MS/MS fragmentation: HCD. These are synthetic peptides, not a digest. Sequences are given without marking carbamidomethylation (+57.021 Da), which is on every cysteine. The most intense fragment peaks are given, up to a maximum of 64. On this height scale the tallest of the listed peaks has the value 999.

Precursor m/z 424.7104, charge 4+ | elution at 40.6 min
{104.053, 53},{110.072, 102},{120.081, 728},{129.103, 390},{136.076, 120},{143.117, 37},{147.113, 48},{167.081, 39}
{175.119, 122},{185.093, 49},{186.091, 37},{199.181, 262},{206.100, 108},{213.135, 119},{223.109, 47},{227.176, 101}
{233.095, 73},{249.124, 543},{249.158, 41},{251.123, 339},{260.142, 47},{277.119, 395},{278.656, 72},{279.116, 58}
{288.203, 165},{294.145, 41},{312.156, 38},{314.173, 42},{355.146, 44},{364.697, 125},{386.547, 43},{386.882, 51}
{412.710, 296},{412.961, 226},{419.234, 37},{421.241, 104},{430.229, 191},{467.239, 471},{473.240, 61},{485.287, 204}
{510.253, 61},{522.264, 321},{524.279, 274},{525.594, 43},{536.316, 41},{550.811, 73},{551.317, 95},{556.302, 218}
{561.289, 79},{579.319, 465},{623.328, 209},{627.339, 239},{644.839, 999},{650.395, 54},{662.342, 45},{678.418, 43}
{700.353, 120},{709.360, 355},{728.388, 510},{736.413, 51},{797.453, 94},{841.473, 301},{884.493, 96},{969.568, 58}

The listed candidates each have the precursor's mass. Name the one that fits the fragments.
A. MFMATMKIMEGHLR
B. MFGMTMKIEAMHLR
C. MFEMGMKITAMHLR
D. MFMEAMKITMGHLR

Option C. Matched b and y ions stand at 7 for A, 11 for B, 22 for C and 9 for D.

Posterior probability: 0.99
Peak identities: imm M = 104.05; imm H = 110.07; imm F = 120.08; y1 = 175.12; y3^2 = 213.14; internal FE-CO = 249.12; a2 = 251.12; internal MK = 260.14; internal FE = 277.12; y4^2 = 278.66; b2 = 279.12; y2 = 288.20; y5^2 = 314.17; y6^2 = 364.70; y10^3 = 386.55; y10^3 M+1 = 386.88; y7^2 = 421.24; y11^3 = 430.23; y12^3 = 473.24; y8^2 = 485.29; y13^3 = 522.26; y9^2 = 550.81; y9^2 M+1 = 551.32; y4 = 556.30; y10^2 = 579.32; y5 = 627.34; y11^2 = 644.84; y12-H2O^2 = 700.35; y12^2 = 709.36; y6 = 728.39; y7 = 841.47; y8 = 969.57